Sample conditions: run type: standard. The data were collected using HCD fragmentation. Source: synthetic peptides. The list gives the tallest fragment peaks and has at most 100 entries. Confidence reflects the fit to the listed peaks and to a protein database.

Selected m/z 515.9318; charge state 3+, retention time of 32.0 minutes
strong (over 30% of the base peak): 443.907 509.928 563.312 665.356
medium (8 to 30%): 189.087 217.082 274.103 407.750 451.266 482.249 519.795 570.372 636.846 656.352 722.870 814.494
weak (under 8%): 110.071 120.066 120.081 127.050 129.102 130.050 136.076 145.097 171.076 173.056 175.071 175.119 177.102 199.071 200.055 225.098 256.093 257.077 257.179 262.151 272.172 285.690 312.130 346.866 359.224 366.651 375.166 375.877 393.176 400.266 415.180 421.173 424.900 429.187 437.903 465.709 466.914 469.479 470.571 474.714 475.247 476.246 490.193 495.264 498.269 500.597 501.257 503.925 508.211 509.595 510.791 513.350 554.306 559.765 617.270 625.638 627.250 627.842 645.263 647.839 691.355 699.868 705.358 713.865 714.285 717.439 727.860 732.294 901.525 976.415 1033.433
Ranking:
#1 TDGFSHSPFGLKPR - secure
Formula: C70H104N20O20
Ions assigned:
  665.356 y12^2+
  509.928 prec-18^3+
  443.907 y12^3+
  563.312 y10^2+
  217.082 b2
  722.870 y13^2+
  519.795 y9^2+
  636.846 y11^2+
  482.249 y13^3+
  570.372 y5
  814.494 y7
  451.266 y8^2+
  407.750 y7^2+
  656.352 y12-18^2+
  274.103 b3
  189.087 a2
  272.172 y2
  901.525 y8
  400.266 y3
  424.900 y11^3+
  225.098 internal SH
  510.791 y9-18^2+
  554.306 y10-18^2+
  393.176 a4
  713.865 y13-18^2+
  120.081 imm(F)
  285.690 y5^2+
  732.294 b7
  513.350 y4
  717.439 y6
  312.130 internal SHS
  421.173 b4
  627.842 y11-18^2+
  645.263 b6
  110.071 imm(H)
  199.071 b2-18
  627.250 b6-18
  714.285 b7-18
  366.651 b7^2+
  429.187 internal GFSH
  175.119 y1
  173.056 internal DG
  257.179 y4^2+
  256.093 b3-18
  1033.433 b10
  490.193 b5-18
  359.224 y6^2+
  617.270 a6
  415.180 b8^2+
  976.415 b9